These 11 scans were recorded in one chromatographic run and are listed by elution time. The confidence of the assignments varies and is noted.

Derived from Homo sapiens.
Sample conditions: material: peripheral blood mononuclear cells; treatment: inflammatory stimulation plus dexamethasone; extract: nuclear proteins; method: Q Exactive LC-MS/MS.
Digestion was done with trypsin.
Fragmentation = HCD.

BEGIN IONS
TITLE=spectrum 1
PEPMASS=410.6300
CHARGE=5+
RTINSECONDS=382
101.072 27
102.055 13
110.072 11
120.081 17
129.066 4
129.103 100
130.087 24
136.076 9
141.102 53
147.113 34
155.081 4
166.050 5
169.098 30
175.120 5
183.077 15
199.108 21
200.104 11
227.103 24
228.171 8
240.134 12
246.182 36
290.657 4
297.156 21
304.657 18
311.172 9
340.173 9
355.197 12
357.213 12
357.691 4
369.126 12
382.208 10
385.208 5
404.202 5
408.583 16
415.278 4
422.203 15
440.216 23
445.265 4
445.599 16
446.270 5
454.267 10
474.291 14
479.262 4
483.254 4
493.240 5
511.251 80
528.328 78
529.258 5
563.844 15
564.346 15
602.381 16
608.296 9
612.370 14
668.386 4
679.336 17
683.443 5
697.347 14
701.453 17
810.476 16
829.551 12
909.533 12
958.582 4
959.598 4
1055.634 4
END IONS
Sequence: EAKEAPAQ[+0.9840]PAPEKVKVEVK, 90%; else EAKEAPAQPAPEKVKVEVK picked at isotope +1, 5%
Monoisotopic mass: 2048.1154 Da
Error: -0.9 ppm
Peak assignments (first sequence):
ion	m/z
y1-H2O	129.103
b5-H2O	511.251
y9(2+)	528.328
internal AP-CO	141.102
y2	246.182
y1	147.113
internal AP	169.098
internal Q[+0.9840]P	227.103
y1-NH3	130.087
b4-H2O	440.216
internal Q[+0.9840]P-CO	199.108
b6-H2O(2+)	304.657
b7-H2O	679.336
y6	701.453
y5	602.381
y11(3+)	408.583
y10(2+)+i	564.346
b2-H2O	183.077
y10(2+)	563.844
b7	697.347
y11(2+)	612.370
y4	474.291
a1	102.055
internal PEK	355.197
internal APA	240.134
y3-H2O	357.213
y7	829.551
internal PEKV	454.267
b7-H2O(2+)	340.173
b6-H2O	608.296
b3-H2O	311.172
y2-H2O	228.171
y6-H2O	683.443
b5	529.258
y9	1055.634
b14(3+)	483.254
y12-NH3(2+)	668.386
y8	958.582
y7(2+)	415.278

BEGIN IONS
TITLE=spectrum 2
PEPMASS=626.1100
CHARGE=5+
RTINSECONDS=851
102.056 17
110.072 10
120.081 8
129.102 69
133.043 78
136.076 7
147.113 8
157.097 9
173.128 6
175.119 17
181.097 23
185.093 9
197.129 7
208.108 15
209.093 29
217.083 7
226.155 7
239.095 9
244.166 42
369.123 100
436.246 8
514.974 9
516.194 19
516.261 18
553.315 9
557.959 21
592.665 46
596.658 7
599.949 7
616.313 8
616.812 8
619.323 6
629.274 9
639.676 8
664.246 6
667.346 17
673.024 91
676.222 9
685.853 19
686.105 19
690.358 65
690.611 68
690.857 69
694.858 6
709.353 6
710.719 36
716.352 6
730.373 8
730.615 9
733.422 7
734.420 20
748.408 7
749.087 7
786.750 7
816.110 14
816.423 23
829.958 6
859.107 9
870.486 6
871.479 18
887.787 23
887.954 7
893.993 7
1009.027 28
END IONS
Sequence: [-17.0265]-QPC[+57.0215]PSESDIITEEDKSKKKGQEEKQPK, 90%
Monoisotopic mass: 3125.5187 Da
Error: -1.6 ppm
Peak assignments:
ion	m/z
b3	369.123
y17(3+)	673.024
imm(C(cam))	133.043
y1-H2O	129.102
y2	244.166
y18(3+)	710.719
b2	209.093
y17(2+)	1009.027
a2	181.097
y23(3+)	887.787
internal PSESD	516.194
imm(E)	102.056
y13(3+)	514.974
internal PSESDI	629.274
y14(3+)	553.315
y1	147.113
y20(3+)	786.750
y2-H2O	226.155
y15(2+)	893.993
y19(3+)	748.408
b6-H2O	664.246

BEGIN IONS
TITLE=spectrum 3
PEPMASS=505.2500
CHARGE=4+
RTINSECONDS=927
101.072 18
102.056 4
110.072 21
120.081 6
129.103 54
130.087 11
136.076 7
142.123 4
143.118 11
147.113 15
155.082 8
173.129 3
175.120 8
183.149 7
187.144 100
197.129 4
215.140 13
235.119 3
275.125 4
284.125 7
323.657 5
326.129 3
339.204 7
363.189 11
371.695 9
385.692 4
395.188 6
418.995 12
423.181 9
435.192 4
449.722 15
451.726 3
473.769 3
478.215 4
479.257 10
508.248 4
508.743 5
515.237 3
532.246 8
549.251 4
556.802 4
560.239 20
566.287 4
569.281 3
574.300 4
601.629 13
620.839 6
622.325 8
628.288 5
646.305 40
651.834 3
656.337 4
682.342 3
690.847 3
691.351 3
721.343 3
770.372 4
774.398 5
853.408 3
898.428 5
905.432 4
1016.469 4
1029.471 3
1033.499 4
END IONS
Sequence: TLPGMHHPIQMKPADSEK picked at isotope +1, 90%
Monoisotopic mass: 2015.9921 Da
Peak assignments:
ion	m/z
a2	187.144
y1-H2O	129.103
y6	646.305
imm(H)	110.072
internal PGMHH	560.239
imm(Q)	101.072
y1	147.113
y16(3+)	601.629
b2	215.140
y3	363.189
y1-NH3	130.087
internal PGMH	423.181
y11(2+)	622.325
internal PG	155.082
internal PIQ	339.204
internal PAD	284.125
y6-H2O	628.288
y6(2+)	323.657
y7	774.398
y9-NH3(2+)	508.743
y5(2+)	275.125
y9-NH3	1016.469
y8	905.432
y5	549.251
imm(E)	102.056
b2-H2O	197.129
y9-H2O(2+)	508.248
y9	1033.499
y4	478.215
y15(3+)	569.281
y15(2+)	853.408
y12(2+)+i	691.351
y12-NH3(2+)	682.342
internal GMH	326.129
internal HP	235.119
y12(2+)	690.847

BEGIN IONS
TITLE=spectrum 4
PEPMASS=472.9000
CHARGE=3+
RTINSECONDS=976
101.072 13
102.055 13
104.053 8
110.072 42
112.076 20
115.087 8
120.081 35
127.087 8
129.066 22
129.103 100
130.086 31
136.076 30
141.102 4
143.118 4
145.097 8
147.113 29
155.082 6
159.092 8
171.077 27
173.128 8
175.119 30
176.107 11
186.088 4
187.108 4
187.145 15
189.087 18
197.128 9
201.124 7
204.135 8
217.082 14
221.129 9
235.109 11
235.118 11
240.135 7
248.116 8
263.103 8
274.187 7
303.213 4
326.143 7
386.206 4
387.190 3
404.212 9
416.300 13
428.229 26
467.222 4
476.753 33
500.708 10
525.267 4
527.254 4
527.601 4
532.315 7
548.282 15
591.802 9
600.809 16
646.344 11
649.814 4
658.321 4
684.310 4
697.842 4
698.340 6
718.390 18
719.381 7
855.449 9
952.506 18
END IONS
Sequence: TDFTPHWKQEK, 99%
Monoisotopic mass: 1415.6834 Da
Error: -3.7 ppm
Peak assignments:
ion	m/z
y1-H2O	129.103
imm(H)	110.072
imm(F)	120.081
y7(2+)	476.753
y1-NH3	130.086
y1	147.113
y6(2+)	428.229
y5	718.390
y7	952.506
a2	189.087
y9(2+)	600.809
b2	217.082
imm(Q)	101.072
imm(E)	102.055
y3	404.212
y6	855.449
y9-H2O(2+)	591.802
imm(W)	159.092
y4	532.315
y10(2+)	658.321
prec-NH3(3+)	467.222
y10-NH3(2+)	649.814
y3-H2O	386.206
y3-NH3	387.190

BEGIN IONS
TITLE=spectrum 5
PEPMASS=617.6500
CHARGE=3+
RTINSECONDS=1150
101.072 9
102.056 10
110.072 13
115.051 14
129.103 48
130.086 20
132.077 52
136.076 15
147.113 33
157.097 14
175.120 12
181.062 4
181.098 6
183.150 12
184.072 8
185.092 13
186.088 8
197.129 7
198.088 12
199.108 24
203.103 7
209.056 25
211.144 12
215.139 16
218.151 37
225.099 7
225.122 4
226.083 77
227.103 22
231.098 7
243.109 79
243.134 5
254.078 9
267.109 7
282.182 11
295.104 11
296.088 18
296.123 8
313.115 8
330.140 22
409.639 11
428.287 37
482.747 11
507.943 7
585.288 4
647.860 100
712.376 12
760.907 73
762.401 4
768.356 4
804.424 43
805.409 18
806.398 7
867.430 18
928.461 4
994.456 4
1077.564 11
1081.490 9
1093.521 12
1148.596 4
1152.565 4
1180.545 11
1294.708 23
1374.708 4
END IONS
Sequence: NQSPEPSSGPRGEVPLAK picked at isotope +1, 90%
Monoisotopic mass: 1848.9330 Da
Peak assignments:
ion	m/z
y13(2+)	647.860
b2	243.109
b2-NH3	226.083
y15(2+)	760.907
y1-H2O	129.103
y16(2+)	804.424
y2	218.151
y4	428.287
y1	147.113
internal PE-CO	199.108
y13	1294.708
b3	330.140
internal PE	227.103
y1-NH3	130.086
internal SP-CO	157.097
internal SP	185.092
y14(2+)	712.376
internal PL-CO	183.150
internal PL	211.144
internal PLA	282.182
imm(E)	102.056
imm(Q)	101.072
b3-NH3	313.115
internal VP	197.129
b2-H2O	225.099

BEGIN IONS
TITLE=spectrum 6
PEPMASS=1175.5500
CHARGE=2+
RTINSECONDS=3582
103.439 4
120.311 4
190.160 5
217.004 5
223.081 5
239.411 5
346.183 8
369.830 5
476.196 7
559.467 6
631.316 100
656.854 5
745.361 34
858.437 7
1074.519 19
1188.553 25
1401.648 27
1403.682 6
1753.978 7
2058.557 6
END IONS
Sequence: STGTETGSNINVNSELNPSTGNR picked at isotope +1, 90%
Monoisotopic mass: 2348.0840 Da
Peak assignments:
ion	m/z
y6	631.316
y7	745.361
y13	1401.648
y11	1188.553
y10	1074.519
y3	346.183
y8	858.437
b5	476.196

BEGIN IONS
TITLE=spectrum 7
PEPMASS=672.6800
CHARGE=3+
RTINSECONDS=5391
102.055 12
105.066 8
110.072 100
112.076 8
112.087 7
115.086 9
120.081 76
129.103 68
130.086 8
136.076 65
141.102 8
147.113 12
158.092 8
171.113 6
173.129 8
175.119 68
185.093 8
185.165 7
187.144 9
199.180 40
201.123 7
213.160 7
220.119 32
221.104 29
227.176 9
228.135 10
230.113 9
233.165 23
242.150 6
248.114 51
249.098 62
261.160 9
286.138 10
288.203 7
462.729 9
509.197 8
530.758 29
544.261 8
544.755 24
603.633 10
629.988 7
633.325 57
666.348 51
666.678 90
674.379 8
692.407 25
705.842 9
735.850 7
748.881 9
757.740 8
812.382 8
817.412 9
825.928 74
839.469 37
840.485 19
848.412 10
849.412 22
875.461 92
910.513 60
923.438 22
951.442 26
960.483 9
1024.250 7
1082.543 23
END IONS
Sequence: QHVGERNFHAFYQLLR picked at isotope +1, 80%; else Q[+0.9840]HVGERNFHAFYQLLR, 10%
Peak assignments (first sequence):
ion	m/z
imm(H)	110.072
y14(2+)	875.461
prec-NH3(3+)	666.678
imm(F)	120.081
y13(2+)	825.928
y1	175.119
imm(Y)	136.076
b2-NH3	249.098
y7	910.513
prec-H2O(3+)	666.348
b2-H2O	248.114
internal LL-CO	199.180
y6	839.469
b8-NH3	951.442
y5	692.407
b9-NH3(2+)	544.755
imm(E)	102.055
internal VGE	286.138
internal LL	227.176
y13-NH3(2+)	817.412
b9-H2O(2+)	544.261
y1-NH3	158.092
y2	288.203
imm(R-NH3)	112.087
internal QL	242.150

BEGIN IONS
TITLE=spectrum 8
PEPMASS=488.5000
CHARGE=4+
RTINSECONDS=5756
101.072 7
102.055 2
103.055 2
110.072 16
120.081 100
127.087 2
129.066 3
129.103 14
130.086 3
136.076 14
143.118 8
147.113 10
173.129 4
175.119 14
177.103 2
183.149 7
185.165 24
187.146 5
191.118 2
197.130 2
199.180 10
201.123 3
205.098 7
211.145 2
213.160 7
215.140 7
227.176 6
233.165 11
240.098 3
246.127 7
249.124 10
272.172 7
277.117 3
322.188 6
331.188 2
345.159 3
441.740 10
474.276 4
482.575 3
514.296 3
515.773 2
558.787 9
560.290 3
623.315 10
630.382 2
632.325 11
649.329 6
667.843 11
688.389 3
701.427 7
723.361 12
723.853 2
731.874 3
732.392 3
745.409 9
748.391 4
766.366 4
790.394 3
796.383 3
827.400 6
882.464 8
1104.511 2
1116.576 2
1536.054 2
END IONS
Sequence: VLFEQAFSFHGKTFHR, 90%
Monoisotopic mass: 1949.9901 Da
Error: -9.8 ppm
Peak assignments:
ion	m/z
imm(F)	120.081
a2	185.165
imm(H)	110.072
y1	175.119
y12-NH3(2+)	723.361
y11(2+)	667.843
y10(2+)	632.325
b11-H2O(2+)	623.315
y7(2+)	441.740
internal TF	249.124
y9(2+)	558.787
y6	745.409
y7	882.464
imm(Q)	101.072
b2	213.160
y12(2+)	731.874
y13(2+)	796.383
internal FE	277.117
y4	560.290
y5	688.389
y9	1116.576
imm(E)	102.055

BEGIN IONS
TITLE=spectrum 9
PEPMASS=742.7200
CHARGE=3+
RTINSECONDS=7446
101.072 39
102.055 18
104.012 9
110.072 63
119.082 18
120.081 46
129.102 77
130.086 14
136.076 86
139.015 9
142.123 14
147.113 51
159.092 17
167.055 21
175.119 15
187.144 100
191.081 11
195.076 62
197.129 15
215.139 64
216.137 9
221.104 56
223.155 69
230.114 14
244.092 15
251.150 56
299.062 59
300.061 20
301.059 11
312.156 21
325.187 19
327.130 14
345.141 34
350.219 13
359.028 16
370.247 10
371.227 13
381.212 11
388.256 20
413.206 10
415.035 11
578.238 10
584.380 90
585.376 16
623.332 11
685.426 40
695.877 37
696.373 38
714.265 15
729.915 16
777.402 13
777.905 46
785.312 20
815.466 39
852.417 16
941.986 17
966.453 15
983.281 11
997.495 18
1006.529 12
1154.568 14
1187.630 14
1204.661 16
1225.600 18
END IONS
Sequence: ITQ[+0.9840]DTLYWNNYKTPVQIK, 50%; else ITQDTLYWNNYKTPVQIK picked at isotope +1, 45%
Peak assignments (first sequence):
ion	m/z
a2	187.144
y5	584.380
imm(Y)	136.076
y1-H2O	129.102
b2	215.139
y1	147.113
y6	685.426
imm(Q)	101.072
y11(2+)+i	696.373
y11(2+)	695.877
y3	388.256
internal PVQ	325.187
y16-H2O(2+)	997.495
imm(W)	159.092
y15(2+)	941.986
y10	1204.661
b2-H2O	197.129
y10-NH3	1187.630
y1-NH3	130.086
y3-NH3	371.227
y12(2+)	777.402
y3-H2O	370.247
internal YWNN	578.238

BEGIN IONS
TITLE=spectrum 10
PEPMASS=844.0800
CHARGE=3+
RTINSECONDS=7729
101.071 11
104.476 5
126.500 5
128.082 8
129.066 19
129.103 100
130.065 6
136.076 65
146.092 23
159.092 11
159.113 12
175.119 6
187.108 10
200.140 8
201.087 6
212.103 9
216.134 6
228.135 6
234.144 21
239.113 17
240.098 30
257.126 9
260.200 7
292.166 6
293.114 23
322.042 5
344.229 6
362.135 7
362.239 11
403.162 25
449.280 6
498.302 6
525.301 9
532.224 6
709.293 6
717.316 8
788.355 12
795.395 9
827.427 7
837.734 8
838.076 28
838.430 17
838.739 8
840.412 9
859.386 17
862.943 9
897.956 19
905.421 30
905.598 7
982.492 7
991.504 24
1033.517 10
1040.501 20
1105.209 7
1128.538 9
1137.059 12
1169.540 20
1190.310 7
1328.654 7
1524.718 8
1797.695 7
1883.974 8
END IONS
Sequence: QQYESVAAKNLQEAEEWYKSK picked at isotope +1, 90%
Monoisotopic mass: 2528.2183 Da
Peak assignments:
ion	m/z
y1-H2O	129.103
imm(Y)	136.076
b2-NH3	240.098
prec-NH3(3+)	838.076
b3-NH3	403.162
internal YE	293.114
y2	234.144
y9	1169.540
y8	1040.501
y15(2+)	897.956
b2-H2O	239.113
b8-H2O	859.386
b7-H2O	788.355
internal SV-CO	159.113
y19(2+)	1137.059
a1	101.071
imm(W)	159.092
y3	362.239
internal SV	187.108
y4	525.301
b2	257.126
y6	840.412
y19-NH3(2+)	1128.538
internal AK	200.140
y12	1524.718
b6-H2O	717.316
prec-H2O(3+)	837.734
y17-NH3(2+)	982.492
y2-H2O	216.134
y3-H2O	344.229
internal YK	292.166
internal NL	228.135
internal EA	201.087

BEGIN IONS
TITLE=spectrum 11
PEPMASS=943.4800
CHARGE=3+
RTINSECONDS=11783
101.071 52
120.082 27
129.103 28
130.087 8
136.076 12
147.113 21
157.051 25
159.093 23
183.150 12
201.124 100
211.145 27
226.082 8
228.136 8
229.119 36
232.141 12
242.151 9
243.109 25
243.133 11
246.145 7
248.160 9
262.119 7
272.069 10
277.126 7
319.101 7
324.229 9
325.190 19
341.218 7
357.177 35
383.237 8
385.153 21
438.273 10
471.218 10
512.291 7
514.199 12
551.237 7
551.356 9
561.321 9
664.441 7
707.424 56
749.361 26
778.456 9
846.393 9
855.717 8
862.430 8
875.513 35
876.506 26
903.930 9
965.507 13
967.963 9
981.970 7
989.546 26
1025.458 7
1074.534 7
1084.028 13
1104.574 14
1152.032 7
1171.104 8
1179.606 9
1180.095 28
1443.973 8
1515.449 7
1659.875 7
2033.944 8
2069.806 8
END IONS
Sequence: DLQNPIIVQLC[+57.0215]DQWDNPAPVQHVK picked at isotope +1, 85%; else other, 15%
Monoisotopic mass: 2826.4123 Da
Peak assignments:
ion	m/z
a2	201.124
y6	707.424
imm(Q)	101.071
b2	229.119
b3	357.177
y8	875.513
y1-H2O	129.103
y9	989.546
imm(W)	159.093
y1	147.113
y10	1104.574
internal NPII	438.273
b4	471.218
y7	778.456
internal PIIVQ	551.356
internal PII	324.229
y16(2+)	967.963
y15(2+)	903.930
y1-NH3	130.087
y3	383.237
b5-NH3	551.237
internal IVQ	341.218
internal PIIVQL	664.441